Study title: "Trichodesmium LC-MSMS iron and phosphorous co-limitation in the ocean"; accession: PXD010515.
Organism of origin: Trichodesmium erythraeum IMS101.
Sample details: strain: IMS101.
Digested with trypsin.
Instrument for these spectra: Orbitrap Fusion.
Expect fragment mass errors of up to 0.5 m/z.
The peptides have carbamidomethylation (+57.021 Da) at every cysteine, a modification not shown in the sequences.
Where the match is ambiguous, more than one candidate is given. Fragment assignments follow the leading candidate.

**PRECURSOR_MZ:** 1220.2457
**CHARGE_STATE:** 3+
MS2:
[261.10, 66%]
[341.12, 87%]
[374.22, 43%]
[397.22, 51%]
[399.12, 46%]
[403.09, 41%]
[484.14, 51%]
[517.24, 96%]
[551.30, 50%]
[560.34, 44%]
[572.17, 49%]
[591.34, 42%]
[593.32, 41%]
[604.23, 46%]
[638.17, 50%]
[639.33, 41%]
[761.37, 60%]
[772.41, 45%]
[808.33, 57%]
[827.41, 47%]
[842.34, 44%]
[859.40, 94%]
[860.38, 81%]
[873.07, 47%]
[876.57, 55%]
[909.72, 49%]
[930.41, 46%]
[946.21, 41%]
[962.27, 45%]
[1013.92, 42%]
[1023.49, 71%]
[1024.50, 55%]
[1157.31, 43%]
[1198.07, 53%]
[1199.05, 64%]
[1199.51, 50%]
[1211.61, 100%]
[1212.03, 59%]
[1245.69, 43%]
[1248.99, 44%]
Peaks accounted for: 261.10 -> y2; 374.22 -> y3; 560.34 -> y4; 761.37 -> y6; 1023.49 -> y8; 962.27 -> y17^2; 930.41 -> b8; 1024.50 -> y8 M+1
Potential peptides:
1. DKLPIAEYSINYNDVSDLPQDSSAFDNSWLNK | good, 90%
Modifications: none | Elemental formula: C162H240N40O57 | Precursor mass error: +1.1 ppm | Matched intensity: 20% | Bonds covered: 7 of 31 | Observed mass: 3657.715 Da | Residues the ladder does not order: D1-Y8, S9-V15, S16-A24, F25-D26, N27-S28, N31-K32